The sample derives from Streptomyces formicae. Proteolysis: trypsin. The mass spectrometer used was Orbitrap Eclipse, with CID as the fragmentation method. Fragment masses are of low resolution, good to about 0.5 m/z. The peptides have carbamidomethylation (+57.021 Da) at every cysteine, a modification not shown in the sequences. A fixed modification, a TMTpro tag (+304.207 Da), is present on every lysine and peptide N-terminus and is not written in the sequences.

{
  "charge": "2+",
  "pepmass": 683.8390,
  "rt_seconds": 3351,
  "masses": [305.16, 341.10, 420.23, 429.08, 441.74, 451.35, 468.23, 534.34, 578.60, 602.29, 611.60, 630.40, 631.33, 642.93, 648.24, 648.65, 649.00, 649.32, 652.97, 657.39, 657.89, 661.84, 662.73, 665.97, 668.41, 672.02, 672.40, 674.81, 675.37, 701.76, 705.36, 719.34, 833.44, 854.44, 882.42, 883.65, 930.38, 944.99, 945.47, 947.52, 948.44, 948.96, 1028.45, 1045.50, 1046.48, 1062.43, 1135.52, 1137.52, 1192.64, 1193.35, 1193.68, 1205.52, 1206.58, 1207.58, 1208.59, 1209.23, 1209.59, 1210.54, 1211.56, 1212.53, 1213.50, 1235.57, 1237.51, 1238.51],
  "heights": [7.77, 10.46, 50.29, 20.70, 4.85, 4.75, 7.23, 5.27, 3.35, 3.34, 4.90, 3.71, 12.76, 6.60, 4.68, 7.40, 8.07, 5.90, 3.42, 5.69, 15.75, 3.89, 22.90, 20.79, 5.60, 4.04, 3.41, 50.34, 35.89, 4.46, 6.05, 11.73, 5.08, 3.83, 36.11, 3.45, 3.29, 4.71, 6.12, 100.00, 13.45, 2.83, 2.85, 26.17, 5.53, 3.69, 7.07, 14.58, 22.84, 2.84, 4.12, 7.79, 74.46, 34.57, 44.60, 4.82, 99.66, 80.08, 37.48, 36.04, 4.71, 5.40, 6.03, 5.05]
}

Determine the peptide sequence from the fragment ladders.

A neutral mass of 1365.663 Da follows from the precursor at m/z 683.8390 with charge 2+.

From the C-terminus, the y series, with water plus one proton (19.018) as its origin:
y ion 648.24: +629.22 = an open gap
y ion 705.36: +57.12 = G
y ion 833.44: +128.08 = Q
y ion 947.52: +114.08 = N
Remaining mass between the last y ion and MH+: 419.15 = D with the terminal +304.21

b series from the N-terminal end, starting value H+ (1.007):
b1 420.23: +419.22 = D with the terminal +304.21
b2 534.34: +114.11 = N
b4 719.34: +185.00 = a gap (could be A + N, or G + Q, in either order)
b5 882.42: +163.08 = Y
b6 1045.50: +163.08 = Y
b7 1192.64: +147.14 = F
How far from the last b ion to MH+ minus water? 156.02 = R

Peptide: DNQGYYFR | calculated mass: 1365.664 Da.

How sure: confident, 99%
Assigned peaks: 947.52 [y7]; 674.81 [prec-H2O++]; 420.23 [b1]; 882.42 [b5]; 1045.50 [b6]; 1192.64 [b7]; 948.44 [y7 13C]; 631.33 [y4-NH3]; 719.34 [b4]; 305.16 [y2-NH3]; 468.23 [y3-NH3]; 705.36 [y5]; 1046.48 [b6 13C]; 534.34 [b2]; 833.44 [y6]; 648.24 [y4]; 854.44 [a5]; 930.38 [y7-NH3]; 1028.45 [b6-NH3]